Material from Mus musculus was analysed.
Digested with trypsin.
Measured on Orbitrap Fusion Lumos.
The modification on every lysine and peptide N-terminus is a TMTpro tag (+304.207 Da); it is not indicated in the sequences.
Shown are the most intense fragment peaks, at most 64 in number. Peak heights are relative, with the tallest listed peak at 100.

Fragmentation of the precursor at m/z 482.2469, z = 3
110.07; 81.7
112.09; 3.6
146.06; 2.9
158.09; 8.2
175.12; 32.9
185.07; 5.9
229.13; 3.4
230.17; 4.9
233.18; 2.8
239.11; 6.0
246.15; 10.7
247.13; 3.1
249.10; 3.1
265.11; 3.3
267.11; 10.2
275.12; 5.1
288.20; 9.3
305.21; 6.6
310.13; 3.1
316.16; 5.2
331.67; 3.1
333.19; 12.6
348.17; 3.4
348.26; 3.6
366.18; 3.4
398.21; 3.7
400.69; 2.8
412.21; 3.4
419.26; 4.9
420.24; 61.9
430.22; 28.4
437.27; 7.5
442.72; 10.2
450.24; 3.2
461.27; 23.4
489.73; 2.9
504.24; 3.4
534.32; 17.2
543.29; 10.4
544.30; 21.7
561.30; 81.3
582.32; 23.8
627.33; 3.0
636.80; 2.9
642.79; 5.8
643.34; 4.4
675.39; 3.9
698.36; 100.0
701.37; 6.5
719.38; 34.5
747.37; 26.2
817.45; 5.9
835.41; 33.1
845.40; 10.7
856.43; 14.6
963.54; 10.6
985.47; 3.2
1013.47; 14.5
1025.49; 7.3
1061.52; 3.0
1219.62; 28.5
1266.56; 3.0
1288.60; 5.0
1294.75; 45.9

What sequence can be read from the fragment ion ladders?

At charge 3+, a precursor m/z of 482.2469 gives a neutral mass of 1443.719 Da.

y series, read from the C-terminus, starting from water plus a proton (19.018):
y1 175.12: +156.10 = R
y2 246.15: +71.03 = A
y3 333.19: +87.04 = S
y5 561.30: +228.11 = perhaps D + L/I, or E + V, or M + P (order unknown)
y6 698.36: +137.06 = H
y7 835.41: +137.05 = H
y8 1025.49: +190.08 = W(+3.99)
Taking the last y ion from MH+ leaves 419.24 = D with the terminal +304.21

b ladder (N-terminus first), start = proton (1.007):
b1 420.24: +419.23 = D with the terminal +304.21
b? 747.37: +327.13 = residues not identified by this step
b? 1013.47: +266.10 = perhaps E + H (order unknown)

From b 1013.47, y 561.30 and the neutral mass: 129.04 = E
From b 1013.47, y 333.19 and the neutral mass: 99.07 = V

Result: DW[+3.9949]HHEVSAR, 1443.718 Da (calculated).

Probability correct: 90%
Peaks accounted for: 110.07 immonium H | 112.09 immonium R-NH3 | 158.09 y1-NH3+ | 175.12 y1+ | 229.13 y2-NH3+ | 239.11 HE-CO internal | 246.15 y2+ | 247.13 HH-CO internal | 249.10 HE-H2O internal | 267.11 HE internal | 275.12 HH internal | 305.21 tag ion | 316.16 y3-NH3+ | 333.19 y3+ | 348.17 HEV-H2O internal | 366.18 HEV internal | 420.24 b1+ | 442.72 b4++ | 504.24 y8-H2O++ | 543.29 y5-H2O+ | 561.30 y5+ | 582.32 a2+ | 698.36 y6+ | 719.38 a3+ | 747.37 b3+ | 835.41 y7+ | 985.47 a5+ | 1013.47 b5+ | 1025.49 y8+